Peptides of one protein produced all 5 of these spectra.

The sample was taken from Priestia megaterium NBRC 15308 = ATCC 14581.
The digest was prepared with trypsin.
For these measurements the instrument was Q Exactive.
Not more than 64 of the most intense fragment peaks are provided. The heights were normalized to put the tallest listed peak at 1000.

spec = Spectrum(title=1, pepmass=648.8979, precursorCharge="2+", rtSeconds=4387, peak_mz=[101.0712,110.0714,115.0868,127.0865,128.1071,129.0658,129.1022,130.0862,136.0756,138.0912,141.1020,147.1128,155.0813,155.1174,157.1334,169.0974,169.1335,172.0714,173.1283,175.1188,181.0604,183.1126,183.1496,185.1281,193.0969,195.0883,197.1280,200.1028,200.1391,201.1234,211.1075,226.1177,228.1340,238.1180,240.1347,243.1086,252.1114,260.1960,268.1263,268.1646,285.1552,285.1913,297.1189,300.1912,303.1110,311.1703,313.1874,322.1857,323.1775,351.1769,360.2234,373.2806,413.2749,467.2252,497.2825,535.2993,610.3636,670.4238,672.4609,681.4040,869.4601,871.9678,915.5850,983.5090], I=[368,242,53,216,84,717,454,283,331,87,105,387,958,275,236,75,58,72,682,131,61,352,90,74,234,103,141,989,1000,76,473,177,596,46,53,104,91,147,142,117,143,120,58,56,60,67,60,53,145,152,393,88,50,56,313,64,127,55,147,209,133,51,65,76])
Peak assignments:
129.1022,y1-H2O
130.0862,y1-NH3
147.1128,y1
200.1391,a2
211.1075,b2-NH3
228.1340,b2
260.1960,y2
268.1263,b3-NH3
268.1646,LGP internal
285.1552,b3
300.1912,VTV internal
373.2806,y3
413.2749,TVVI internal
672.4609,y6
915.5850,y9
Suggested sequence: NLGPSGVTVVILK - very high

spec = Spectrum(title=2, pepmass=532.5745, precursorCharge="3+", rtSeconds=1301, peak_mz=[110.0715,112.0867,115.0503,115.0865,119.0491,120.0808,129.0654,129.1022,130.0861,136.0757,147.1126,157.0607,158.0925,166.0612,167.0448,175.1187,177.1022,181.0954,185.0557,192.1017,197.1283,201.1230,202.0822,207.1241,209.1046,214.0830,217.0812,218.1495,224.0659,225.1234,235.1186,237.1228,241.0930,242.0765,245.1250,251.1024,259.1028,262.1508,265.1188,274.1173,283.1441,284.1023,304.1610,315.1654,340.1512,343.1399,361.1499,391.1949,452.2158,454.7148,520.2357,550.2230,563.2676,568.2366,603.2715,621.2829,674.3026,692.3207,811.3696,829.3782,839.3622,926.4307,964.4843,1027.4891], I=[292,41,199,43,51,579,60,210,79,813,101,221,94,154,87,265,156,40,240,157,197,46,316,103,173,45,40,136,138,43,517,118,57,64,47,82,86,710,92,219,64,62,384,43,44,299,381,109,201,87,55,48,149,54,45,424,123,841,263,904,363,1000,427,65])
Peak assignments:
110.0715,immonium H
112.0867,immonium R-NH3
120.0808,immonium F
136.0757,immonium Y
158.0925,y1-NH3
175.1187,y1
185.0557,b2-NH3
202.0822,b2
207.1241,PH-CO internal
209.1046,HA internal
217.0812,ES internal
235.1186,PH internal
237.1228,YT-CO internal
241.0930,b3-H2O
242.0765,b3-NH3
245.1250,y2-NH3
259.1028,b3
262.1508,y2
265.1188,YT internal
391.1949,y3
454.7148,y8-H2O^2
520.2357,y4
621.2829,y5
692.3207,y6
811.3696,y7-H2O
829.3782,y7
926.4307,y8
1027.4891,y9
Suggested sequence: SNGFYTPHATEESR - very high

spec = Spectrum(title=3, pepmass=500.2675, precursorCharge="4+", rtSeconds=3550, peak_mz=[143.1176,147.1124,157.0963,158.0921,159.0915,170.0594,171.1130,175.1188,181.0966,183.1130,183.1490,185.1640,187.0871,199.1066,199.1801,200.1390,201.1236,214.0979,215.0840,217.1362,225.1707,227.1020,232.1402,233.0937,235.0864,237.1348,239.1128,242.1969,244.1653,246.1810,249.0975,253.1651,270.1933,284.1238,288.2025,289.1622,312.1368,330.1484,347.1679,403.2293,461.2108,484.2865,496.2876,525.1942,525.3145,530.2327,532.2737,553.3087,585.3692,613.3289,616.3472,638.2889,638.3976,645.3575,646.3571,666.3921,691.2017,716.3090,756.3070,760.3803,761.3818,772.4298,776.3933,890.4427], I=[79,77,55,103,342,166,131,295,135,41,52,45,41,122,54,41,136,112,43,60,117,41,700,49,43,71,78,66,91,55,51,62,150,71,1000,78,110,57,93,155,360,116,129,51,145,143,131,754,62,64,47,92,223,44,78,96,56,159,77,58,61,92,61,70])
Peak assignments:
147.1124,y1
175.1188,b3-H2O^2
242.1969,a2
246.1810,y2
253.1651,b2-NH3
270.1933,b2
284.1238,PEG internal
312.1368,PTM-H2O internal
330.1484,PTM internal
484.2865,y4
496.2876,b4
525.3145,a5
553.3087,b5
613.3289,y5
638.3976,a6
666.3921,b6
776.3933,y6
890.4427,y7
Suggested sequence: RIPEGLPTMLNYETHVK - very high
Likely also present: SNEHGLVDLEDLR (3+, m/z 499.58): y2 288.2025, y3 403.2293, y4 532.2737, b6 638.2889, y5 645.3575, y6 760.3803

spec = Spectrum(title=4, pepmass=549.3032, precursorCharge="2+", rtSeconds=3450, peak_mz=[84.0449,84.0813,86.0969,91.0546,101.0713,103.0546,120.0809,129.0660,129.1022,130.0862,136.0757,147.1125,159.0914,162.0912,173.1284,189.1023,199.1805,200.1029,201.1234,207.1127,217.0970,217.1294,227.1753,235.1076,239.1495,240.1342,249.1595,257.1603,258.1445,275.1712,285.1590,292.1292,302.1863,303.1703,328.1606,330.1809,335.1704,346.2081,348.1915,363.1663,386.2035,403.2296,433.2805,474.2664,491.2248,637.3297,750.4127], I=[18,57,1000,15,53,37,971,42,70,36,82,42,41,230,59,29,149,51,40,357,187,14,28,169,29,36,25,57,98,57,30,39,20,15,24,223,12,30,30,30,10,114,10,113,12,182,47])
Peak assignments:
84.0449,immonium Q-NH3
84.0813,immonium K-NH3
86.0969,immonium L/I
101.0713,immonium Q
120.0809,immonium F
129.0660,AG internal
129.1022,y1-H2O
130.0862,y1-NH3
136.0757,immonium Y
147.1125,y1
173.1284,SL-CO internal
199.1805,LI-CO internal
200.1029,AQ internal
201.1234,SL internal
207.1127,a2
217.0970,b2-H2O
227.1753,LI internal
235.1076,b2
257.1603,y2-H2O
258.1445,y2-NH3
275.1712,y2
292.1292,YAG internal
328.1606,AGAQ internal
330.1809,b3-H2O
346.2081,y3
348.1915,b3
363.1663,YAGA internal
386.2035,y4-NH3
403.2296,y4
474.2664,y5
637.3297,y6
750.4127,y7
Suggested sequence: FSLIYAGAQK - very high

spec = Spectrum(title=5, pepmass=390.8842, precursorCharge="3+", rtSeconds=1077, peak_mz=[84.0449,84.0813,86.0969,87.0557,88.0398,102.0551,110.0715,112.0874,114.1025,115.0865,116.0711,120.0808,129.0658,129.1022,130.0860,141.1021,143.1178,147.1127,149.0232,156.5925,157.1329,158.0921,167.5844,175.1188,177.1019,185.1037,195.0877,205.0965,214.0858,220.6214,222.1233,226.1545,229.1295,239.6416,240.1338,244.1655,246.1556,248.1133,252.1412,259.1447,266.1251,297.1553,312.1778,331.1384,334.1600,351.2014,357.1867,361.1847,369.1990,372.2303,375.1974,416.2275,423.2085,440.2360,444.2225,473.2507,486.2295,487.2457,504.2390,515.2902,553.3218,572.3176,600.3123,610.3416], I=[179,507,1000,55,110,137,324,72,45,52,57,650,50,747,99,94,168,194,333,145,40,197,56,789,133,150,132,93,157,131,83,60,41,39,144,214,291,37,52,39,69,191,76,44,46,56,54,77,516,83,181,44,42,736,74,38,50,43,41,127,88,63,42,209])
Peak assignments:
84.0449,immonium E-H2O
84.0813,immonium K-NH3
86.0969,immonium L/I
102.0551,a1
110.0715,immonium H
112.0874,immonium R-NH3
120.0808,immonium F
129.0658,AG internal
156.5925,y2^2
158.0921,y1-NH3
175.1188,y1
177.1019,GF-CO internal
185.1037,y3^2
195.0877,GH internal
205.0965,GF internal
220.6214,y4^2
240.1338,b2-H2O
266.1251,AGH internal
297.1553,b3-H2O
312.1778,y2
361.1847,GFVG internal
369.1990,y3
423.2085,y4-NH3
440.2360,y4
444.2225,b4-H2O
553.3218,y5
600.3123,b6-H2O
610.3416,y6
Suggested sequence: EKGFVGLAGHR - very high

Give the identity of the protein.
Phosphoserine aminotransferase (serC, A0A0B6AZ96).

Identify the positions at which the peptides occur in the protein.
FSLIYAGAQK (191-200), NLGPSGVTVVILK (201-213), RIPEGLPTMLNYETHVK (219-235), SNGFYTPHATEESR (285-298), EKGFVGLAGHR (322-332).

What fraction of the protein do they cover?
They cover 65 of 365 residues (18%).